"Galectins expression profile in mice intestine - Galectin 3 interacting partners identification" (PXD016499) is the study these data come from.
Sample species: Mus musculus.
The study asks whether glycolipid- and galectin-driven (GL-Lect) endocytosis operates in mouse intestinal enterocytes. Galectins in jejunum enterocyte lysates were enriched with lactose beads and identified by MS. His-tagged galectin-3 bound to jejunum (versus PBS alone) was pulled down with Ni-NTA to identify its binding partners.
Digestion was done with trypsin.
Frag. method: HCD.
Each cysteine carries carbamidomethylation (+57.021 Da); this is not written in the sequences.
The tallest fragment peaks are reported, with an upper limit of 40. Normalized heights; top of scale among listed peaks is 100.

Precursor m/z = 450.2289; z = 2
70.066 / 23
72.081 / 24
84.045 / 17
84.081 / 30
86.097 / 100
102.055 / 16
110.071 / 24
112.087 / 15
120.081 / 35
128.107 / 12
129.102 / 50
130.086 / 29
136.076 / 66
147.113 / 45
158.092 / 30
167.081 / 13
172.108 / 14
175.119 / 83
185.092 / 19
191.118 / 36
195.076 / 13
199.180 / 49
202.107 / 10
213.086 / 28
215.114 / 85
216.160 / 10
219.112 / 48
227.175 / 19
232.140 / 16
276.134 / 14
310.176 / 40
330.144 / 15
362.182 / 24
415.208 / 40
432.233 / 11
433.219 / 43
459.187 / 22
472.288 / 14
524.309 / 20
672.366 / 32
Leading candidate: (+26.02)-EGYTIYK
Reliability: 0.70
Ion assignments:
L/I immonium: 86.097
Y immonium: 136.076
y1-H2O: 129.102
y1: 147.113
y2: 310.176
K-NH3 immonium: 84.081
y1-NH3: 130.086
b2: 213.086
b4-H2O: 459.187
y4: 524.309
a2: 185.092
E-H2O immonium: 84.045
E immonium: 102.055
b2-H2O: 195.076